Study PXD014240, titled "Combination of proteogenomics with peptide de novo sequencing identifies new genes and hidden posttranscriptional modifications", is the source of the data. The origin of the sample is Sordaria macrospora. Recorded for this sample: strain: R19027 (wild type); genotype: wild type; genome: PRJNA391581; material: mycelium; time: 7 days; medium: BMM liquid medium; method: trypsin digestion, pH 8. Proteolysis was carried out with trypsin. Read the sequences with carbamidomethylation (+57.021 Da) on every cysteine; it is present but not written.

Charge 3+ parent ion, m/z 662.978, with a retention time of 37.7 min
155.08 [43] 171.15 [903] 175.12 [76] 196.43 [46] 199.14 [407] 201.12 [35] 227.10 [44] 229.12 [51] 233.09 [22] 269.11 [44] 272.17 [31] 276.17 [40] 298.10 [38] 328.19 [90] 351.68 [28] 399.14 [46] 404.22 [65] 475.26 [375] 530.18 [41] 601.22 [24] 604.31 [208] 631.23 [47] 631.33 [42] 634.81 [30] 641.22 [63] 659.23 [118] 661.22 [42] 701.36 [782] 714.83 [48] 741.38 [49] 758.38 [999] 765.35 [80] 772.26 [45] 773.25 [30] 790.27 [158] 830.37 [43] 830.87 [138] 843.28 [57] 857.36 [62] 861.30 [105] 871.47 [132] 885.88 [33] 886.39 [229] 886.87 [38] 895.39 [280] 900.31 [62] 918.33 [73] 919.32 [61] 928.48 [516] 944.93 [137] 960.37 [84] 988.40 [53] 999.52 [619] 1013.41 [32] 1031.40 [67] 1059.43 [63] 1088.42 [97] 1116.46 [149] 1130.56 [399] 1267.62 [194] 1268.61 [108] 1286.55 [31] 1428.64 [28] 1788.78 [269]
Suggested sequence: VVEMTCHMAGLGPEAQTR
Assignment confidence: almost certain, 99%
Alternatives: nothing close
Theoretical neutral mass: 1985.9121 Da; Share of listed intensity explained: 76%; Cleavages seen: 14 of 17; Protein match: Amidohydrolase-related domain-containing protein (SMACR_03114, A0A8S9A0P8); Position in protein: 314-331; Precursor neutral mass: 1985.912 Da; Residues whose order the peaks leave open: M4-C6
Peak annotations:
155.08 [43](internal GP) 171.15 [903](a2) 175.12 [76](y1) 196.43 [46](?) 199.14 [407](b2) 201.12 [35](internal VE-CO) 227.10 [44](internal PE) 229.12 [51](internal VE) 233.09 [22](internal MT) 269.11 [44](internal HM) 272.17 [31](?) 276.17 [40](y2) 298.10 [38](internal CH) 328.19 [90](b3) 351.68 [28](?) 399.14 [46](internal TCH) 404.22 [65](y3) 475.26 [375](y4) 530.18 [41](internal MTCH) 601.22 [24](?) 604.31 [208](y5) 631.23 [47](?) 631.33 [42](?) 634.81 [30](?) 641.22 [63](?) 659.23 [118](?) 661.22 [42](?) 701.36 [782](y6) 714.83 [48](?) 741.38 [49](?) 758.38 [999](y7) 765.35 [80](?) 772.26 [45](?) 773.25 [30](?) 790.27 [158](?) 830.37 [43](y15^2) 830.87 [138](?) 843.28 [57](?) 857.36 [62](b7) 861.30 [105](?) 871.47 [132](y8) 885.88 [33](y16-H2O^2) 886.39 [229](y16-NH3^2) 886.87 [38](?) 895.39 [280](?) 900.31 [62](?) 918.33 [73](?) 919.32 [61](?) 928.48 [516](y9) 944.93 [137](?) 960.37 [84](?) 988.40 [53](b8) 999.52 [619](y10) 1013.41 [32](?) 1031.40 [67](?) 1059.43 [63](b9) 1088.42 [97](?) 1116.46 [149](b10) 1130.56 [399](y11) 1267.62 [194](y12) 1268.61 [108](?) 1286.55 [31](?) 1428.64 [28](?) 1788.78 [269](y16)